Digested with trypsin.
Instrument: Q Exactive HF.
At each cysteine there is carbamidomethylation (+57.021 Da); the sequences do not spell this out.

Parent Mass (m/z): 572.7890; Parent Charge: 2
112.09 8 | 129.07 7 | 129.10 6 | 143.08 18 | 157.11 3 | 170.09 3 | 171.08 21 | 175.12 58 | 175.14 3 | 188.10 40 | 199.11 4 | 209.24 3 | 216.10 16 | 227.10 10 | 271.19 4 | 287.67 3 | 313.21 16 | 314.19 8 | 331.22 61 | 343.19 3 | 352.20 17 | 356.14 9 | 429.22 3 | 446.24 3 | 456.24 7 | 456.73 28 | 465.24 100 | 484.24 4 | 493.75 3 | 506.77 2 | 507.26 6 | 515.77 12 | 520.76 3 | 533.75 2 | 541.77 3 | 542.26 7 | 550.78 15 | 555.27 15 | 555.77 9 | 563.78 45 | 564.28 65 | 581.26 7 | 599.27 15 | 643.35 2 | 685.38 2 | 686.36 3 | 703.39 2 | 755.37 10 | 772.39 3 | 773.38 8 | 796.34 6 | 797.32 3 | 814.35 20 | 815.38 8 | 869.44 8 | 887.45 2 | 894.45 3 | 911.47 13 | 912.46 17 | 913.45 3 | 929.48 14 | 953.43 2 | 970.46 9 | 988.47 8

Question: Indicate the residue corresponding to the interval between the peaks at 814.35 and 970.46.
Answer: Observed difference: 156.11. Matching residue: arginine (R). Residue mass: 156.10.

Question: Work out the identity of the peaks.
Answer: 175.12 = y1 +R | 331.22 = y2 +R | 446.24 = y3 +D | 287.67 = y4²⁺ +K | 703.39 = y5 +E | 352.20 = y5²⁺ | 929.48 = y7 +PE | 465.24 = y7²⁺ | 515.77 = y8²⁺ +T | 216.10 = b2 +NT | 814.35 = b7 | 970.46 = b8 +R | 157.11 = y1-H2O | 313.21 = y2-H2O | 314.19 = y2-NH3 | 429.22 = y3-NH3 | 685.38 = y5-H2O | 686.36 = y5-NH3 | 343.19 = y5-H2O²⁺ | 911.47 = y7-H2O | 912.46 = y7-NH3 | 456.24 = y7-H2O²⁺ | 456.73 = y7-NH3²⁺ | 506.77 = y8-H2O²⁺ | 507.26 = y8-NH3²⁺ | 796.34 = b7-H2O | 797.32 = b7-NH3 | 953.43 = b8-NH3 | 188.10 = a2 | 563.78 = precursor-H2O²⁺ | 564.28 = precursor-NH3²⁺ | 199.11 = TP internal | 227.10 = PE internal | 356.14 = PEE internal | 484.24 = PEEK internal | 599.27 = PEEKD internal | 755.37 = PEEKDR internal | 112.09 = immonium R-NH3

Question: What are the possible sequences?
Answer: NTPEEKDRR (prob. 99%)

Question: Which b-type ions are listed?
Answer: b2, b7 and b8.